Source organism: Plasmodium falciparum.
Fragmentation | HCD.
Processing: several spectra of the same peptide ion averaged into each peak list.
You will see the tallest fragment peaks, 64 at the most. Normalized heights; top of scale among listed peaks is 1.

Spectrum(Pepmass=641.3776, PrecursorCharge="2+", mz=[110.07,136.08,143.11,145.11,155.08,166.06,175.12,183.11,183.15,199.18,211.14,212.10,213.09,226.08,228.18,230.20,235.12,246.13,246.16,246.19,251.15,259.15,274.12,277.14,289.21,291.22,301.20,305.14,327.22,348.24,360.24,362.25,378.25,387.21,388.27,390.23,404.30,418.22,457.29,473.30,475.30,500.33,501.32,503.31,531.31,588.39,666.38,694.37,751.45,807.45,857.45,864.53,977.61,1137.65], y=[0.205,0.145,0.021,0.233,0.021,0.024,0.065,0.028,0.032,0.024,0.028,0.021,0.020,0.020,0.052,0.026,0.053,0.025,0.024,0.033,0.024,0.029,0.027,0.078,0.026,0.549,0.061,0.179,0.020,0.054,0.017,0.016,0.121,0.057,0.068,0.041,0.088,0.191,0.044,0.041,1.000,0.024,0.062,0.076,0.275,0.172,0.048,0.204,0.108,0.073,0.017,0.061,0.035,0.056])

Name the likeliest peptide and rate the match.
[iTRAQ4plex]-C[Carbamidomethyl]LIYIPSK[iTRAQ4plex]
Match probability: 0.99
Also possible: none close

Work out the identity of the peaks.
- y1 +K[iTRAQ4plex], 291.22
- y2 +S, 378.25
- y3 +P, 475.30
- y4 +I, 588.39
- y5 +Y, 751.45
- y6 +I, 864.53
- y7 +L, 977.61
- b1 +[iTRAQ4plex]-C[Carbamidomethyl], 305.14
- b2 +L, 418.22
- b3 +I, 531.31
- b4 +Y, 694.37
- b5 +I, 807.45
- y2-18, 360.24
- y3-18, 457.29
- a1, 277.14
- a2, 390.23
- a3, 503.31
- a4, 666.38
- int(IP-28), 183.15
- int(IP), 211.14
- Y immonium, 136.08
- cleaved tag, 145.11

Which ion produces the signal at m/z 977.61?
The ion y7 accounts for m/z 977.61: the last 7 residues (LIYIPSK), charge 1+.

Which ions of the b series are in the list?
b1, b2, b3, b4 and b5.

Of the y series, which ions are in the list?
y1, y2, y3, y4, y5, y6 and y7.